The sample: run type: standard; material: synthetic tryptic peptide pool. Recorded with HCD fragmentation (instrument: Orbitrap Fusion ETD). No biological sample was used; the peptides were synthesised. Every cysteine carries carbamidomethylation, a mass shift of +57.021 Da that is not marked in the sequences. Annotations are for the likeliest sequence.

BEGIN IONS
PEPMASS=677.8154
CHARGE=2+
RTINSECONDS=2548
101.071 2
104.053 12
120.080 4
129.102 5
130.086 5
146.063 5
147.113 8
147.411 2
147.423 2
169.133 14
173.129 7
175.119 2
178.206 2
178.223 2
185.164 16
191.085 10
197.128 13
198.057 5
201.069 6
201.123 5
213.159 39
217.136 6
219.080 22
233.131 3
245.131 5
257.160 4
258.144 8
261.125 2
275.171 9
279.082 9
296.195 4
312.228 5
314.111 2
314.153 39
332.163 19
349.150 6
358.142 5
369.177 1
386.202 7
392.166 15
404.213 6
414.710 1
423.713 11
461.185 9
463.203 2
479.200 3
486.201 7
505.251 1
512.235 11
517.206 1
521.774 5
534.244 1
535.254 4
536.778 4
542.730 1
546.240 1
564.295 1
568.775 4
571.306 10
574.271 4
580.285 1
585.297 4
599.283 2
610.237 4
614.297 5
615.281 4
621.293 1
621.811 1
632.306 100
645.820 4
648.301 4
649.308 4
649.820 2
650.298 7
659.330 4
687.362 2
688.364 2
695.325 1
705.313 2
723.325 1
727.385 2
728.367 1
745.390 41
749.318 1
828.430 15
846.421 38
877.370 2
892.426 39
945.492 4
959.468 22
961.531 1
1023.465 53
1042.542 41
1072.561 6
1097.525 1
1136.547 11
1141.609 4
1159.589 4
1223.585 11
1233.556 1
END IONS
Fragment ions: 101.071 imm. Q; 104.053 imm. M; 129.102 y1-H2O; 130.086 y1-NH3; 147.113 y1; 173.129 int(SI-CO); 191.085 a2; 201.069 b2-H2O; 201.123 int(SI); 217.136 int(IM-CO); 219.080 b2; 233.131 int(M(+15.99)L-CO); 245.131 int(IM); 257.160 y2-H2O; 258.144 y2-NH3; 261.125 int(M(+15.99)L); 275.171 y2; 279.082 int(MM(+15.99)); 314.153 b3-H2O; 332.163 b3; 358.142 int(PME); 386.202 y3-H2O; 392.166 int(IMM(+15.99)); 404.213 y3; 463.203 b4; 479.200 int(SIMM(+15.99)); 486.201 int(PMEQ); 505.251 int(IMM(+15.99)L); 512.235 y8++; 535.254 y4; 536.778 y9-CH4SO++; 546.240 b5-CH4SO; 568.775 y9++; 610.237 b5; 614.297 y5-H2O; 615.281 y5-NH3; 632.306 y5; 645.820 prec-CH4SO++; 659.330 b6-CH4SO; 695.325 a6; 705.313 b6-H2O; 723.325 b6; 727.385 y6-H2O; 728.367 y6-NH3; 745.390 y6; 828.430 y7-CH4SO; 892.426 y7; 959.468 y8-CH4SO; 1023.465 y8; 1072.561 y9-CH4SO; 1136.547 y9; 1159.589 y10-CH4SO; 1223.585 y10
Peptide: MSIMM(+15.99)LPMEQK, probability 98%
Modified residues: oxidation on M5
Formula: C56H99N13O17S4
Share of listed intensity explained: 67%
Bonds covered: 10 of 10
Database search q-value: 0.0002
Precursor neutral mass: 1353.616 Da